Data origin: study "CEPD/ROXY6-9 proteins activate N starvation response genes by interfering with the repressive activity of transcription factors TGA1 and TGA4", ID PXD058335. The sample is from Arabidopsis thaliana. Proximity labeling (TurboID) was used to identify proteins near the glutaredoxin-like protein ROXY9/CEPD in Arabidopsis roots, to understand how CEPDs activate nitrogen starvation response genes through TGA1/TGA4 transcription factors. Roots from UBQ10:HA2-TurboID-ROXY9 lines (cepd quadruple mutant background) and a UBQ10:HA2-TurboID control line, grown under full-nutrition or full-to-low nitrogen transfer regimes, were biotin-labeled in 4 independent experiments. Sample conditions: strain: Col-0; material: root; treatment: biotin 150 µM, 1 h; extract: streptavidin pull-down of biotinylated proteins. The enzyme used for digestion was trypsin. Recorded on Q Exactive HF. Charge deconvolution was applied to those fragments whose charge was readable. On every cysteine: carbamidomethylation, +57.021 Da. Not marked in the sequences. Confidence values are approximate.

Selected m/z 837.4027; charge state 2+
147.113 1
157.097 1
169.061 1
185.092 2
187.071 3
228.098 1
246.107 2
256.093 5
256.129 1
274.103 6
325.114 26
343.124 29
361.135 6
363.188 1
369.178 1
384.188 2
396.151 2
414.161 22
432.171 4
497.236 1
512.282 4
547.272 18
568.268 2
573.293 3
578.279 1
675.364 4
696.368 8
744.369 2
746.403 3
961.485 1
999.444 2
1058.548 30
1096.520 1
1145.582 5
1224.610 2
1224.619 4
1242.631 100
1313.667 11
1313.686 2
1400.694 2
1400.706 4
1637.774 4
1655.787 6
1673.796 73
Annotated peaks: 147.113 -> y(1); 157.097 -> internal PS-CO; 169.061 -> b(2)-H2O; 185.092 -> internal PS; 187.071 -> b(2); 246.107 -> a(3); 256.093 -> b(3)-H2O; 256.129 -> internal SAP; 274.103 -> b(3); 343.124 -> b(4)-H2O; 361.135 -> b(4); 363.188 -> y(3); 369.178 -> internal PSPS; 384.188 -> internal PSQA; 414.161 -> b(5)-H2O; 432.171 -> b(5); 497.236 -> internal PSPSQ; 512.282 -> internal PSQAK; 547.272 -> y(5); 568.268 -> internal PSPSQA; 573.293 -> y(11)(2+); 675.364 -> y(6); 744.369 -> y(15)(2+); 746.403 -> y(7); 961.485 -> y(9); 999.444 -> b(11); 1058.548 -> y(10); 1145.582 -> y(11); 1224.619 -> y(12)-H2O; 1242.631 -> y(12); 1313.667 -> y(13); 1400.706 -> y(14); 1673.796 -> prec
Likeliest peptide: (fo)-SASSAPSPSQAKPSSEK
P(correct): 0.65
Other contenders: S(fo)ASSAPSPSQAKPSSEK [0.20]